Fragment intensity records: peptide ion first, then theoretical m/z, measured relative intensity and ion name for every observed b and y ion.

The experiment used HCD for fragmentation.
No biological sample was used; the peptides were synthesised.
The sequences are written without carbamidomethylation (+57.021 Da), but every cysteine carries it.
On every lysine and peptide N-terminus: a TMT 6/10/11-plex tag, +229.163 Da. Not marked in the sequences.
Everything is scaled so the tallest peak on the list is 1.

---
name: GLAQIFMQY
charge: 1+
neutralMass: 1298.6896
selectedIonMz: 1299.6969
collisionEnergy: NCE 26
peak_mz: [287.1917, 310.1397, 400.2757, 441.1802, 471.3128, 599.3714, 701.3327, 712.4555, 859.5239, 900.4284, 990.5644, 1118.6229]
i: [0.02, 0.01, 0.11, 0.02, 0.18, 0.63, 0.01, 0.95, 0.95, 0.01, 0.91, 1.00]
annotation: ["b1", "y2", "b2", "y3", "b3", "b4", "y5", "b5", "b6", "y7", "b7", "b8"]

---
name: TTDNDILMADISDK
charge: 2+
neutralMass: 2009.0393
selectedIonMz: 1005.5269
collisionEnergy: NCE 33
peak_mz: [331.2179, 376.2757, 432.2656, 491.3027, 547.2925, 578.3347, 661.3354, 691.4188, 776.3624, 806.4457, 877.4828, 889.4465, 1002.5305, 1008.5233, 1121.6074, 1133.5710, 1204.6082, 1234.6914, 1319.6350, 1463.7614]
i: [0.16, 1.00, 0.05, 0.10, 0.45, 0.19, 0.08, 0.40, 0.55, 0.11, 0.16, 0.19, 0.21, 0.13, 0.13, 0.07, 0.06, 0.09, 0.12, 0.05]
annotation: ["b1", "y1", "b2", "y2", "b3", "y3", "b4", "y4", "b5", "y5", "y6", "b6", "b7", "y7", "y8", "b8", "b9", "y9", "b10", "y11"]

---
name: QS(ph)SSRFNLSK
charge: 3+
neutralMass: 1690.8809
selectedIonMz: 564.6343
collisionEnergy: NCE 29
peak_mz: [120.0811, 358.2288, 376.2757, 419.2552, 428.1998, 463.3078, 497.3058, 501.7340, 525.2272, 540.8218, 558.7555, 576.3918, 584.3378, 615.2975, 667.8370, 690.4348, 837.5032]
i: [0.08, 0.13, 0.29, 0.03, 0.19, 0.43, 0.13, 0.07, 0.07, 0.17, 0.11, 0.19, 1.00, 0.08, 0.11, 0.10, 0.15]
annotation: ["F immonium", "b1", "y1", "y5^2", "b5^2", "y2", "y6^2", "b6^2", "b2", "y7^2", "b7^2", "y3", "y8^2", "b8^2", "y9^2", "y4", "y5"]

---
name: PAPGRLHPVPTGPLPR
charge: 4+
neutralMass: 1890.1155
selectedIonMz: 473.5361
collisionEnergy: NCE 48
peak_mz: [175.1190, 241.6579, 270.1686, 272.1717, 354.7213, 369.2189, 385.2558, 398.2601, 411.2634, 467.2794, 479.7928, 482.3085, 522.3072, 528.3192, 539.3300, 552.3343, 640.3777, 708.4354, 737.4304, 821.5195]
i: [0.53, 0.05, 0.03, 0.35, 0.84, 0.07, 0.10, 0.46, 0.19, 0.02, 1.00, 0.21, 0.07, 0.18, 0.51, 0.11, 0.45, 0.02, 0.30, 0.06]
annotation: ["y1", "y4^2", "y5^2", "y2", "b5^2", "y7^2", "y3", "b2", "b6^2", "y9^2", "b7^2", "y4", "y15^3", "b8^2", "y5", "b4", "y6", "b5", "y7", "b6"]

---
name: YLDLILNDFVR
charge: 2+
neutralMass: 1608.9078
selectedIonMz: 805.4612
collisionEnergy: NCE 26
peak_mz: [175.1190, 274.1874, 393.2336, 421.2558, 506.3176, 536.2827, 621.3445, 650.3256, 734.4286, 763.4097, 847.5127, 876.4938, 960.5967, 989.5778, 1074.6396, 1104.6047, 1189.6666, 1217.6888, 1336.7350, 1435.8035]
i: [0.27, 0.02, 0.25, 0.71, 0.20, 0.04, 1.00, 0.08, 0.15, 0.16, 0.33, 0.12, 0.16, 0.86, 0.05, 0.21, 0.59, 0.27, 0.09, 0.18]
annotation: ["y1", "y2", "b1", "y3", "b2", "y4", "b3", "y5", "b4", "y6", "b5", "y7", "b6", "y8", "b7", "y9", "b8", "y10", "b9", "b10"]